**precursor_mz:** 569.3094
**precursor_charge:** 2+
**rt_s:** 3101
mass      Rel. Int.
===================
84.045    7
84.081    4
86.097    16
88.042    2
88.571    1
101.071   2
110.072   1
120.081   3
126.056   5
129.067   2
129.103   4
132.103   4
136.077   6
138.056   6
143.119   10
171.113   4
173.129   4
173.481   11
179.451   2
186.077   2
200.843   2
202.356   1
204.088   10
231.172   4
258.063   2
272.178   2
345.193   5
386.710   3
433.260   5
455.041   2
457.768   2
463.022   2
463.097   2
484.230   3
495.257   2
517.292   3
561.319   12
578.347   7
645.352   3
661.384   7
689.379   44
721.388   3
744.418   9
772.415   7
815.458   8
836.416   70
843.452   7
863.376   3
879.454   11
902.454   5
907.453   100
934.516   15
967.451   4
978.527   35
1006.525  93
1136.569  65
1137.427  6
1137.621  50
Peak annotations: {"132.103": "y1 +L", "231.172": "y2 +V", "433.260": "b3 +RIY", "561.319": "b5 +AG", "689.379": "b6 +Q", "345.193": "b6 2+", "836.416": "b7 +M(+15.99)", "907.453": "b8 +A", "1006.525": "b9 +V", "772.415": "b7-CH4SO", "843.452": "b8-CH4SO", "661.384": "a6", "879.454": "a8", "978.527": "a9", "1137.621": "parent", "129.067": "int(AG)", "143.119": "int(AV-CO)", "171.113": "int(AV)", "84.045": "imm Q-NH3", "86.097": "imm L/I", "101.071": "imm Q", "136.077": "imm Y"}
Ranked matches:
  RIYAGQM(+15.99)AVL, probability 99%
PTMs: oxidation on M7
Formula: C50H84N14O14S
Theoretical neutral mass: 1136.6012 Da
Error: +2.7 ppm
Intensity explained: 71%
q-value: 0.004
From protein: NADPH-dependent 3-demethoxyubiquinone 3-hydroxylase, mitochondrial (COQ7, Q99807)
Neutral mass: 1136.604 Da

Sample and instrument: The origin of the sample is Homo sapiens. Sample conditions: run type: fraction series; strain: SK-N-MC expressing HLA-A*02:01; material: cells; health: Ewing sarcoma; treatment: untreated; extract: HLA class I peptides (bb7.2 immunoprecipitation); fraction: 3. Undigested sample; no protease applied. Run on Orbitrap Fusion.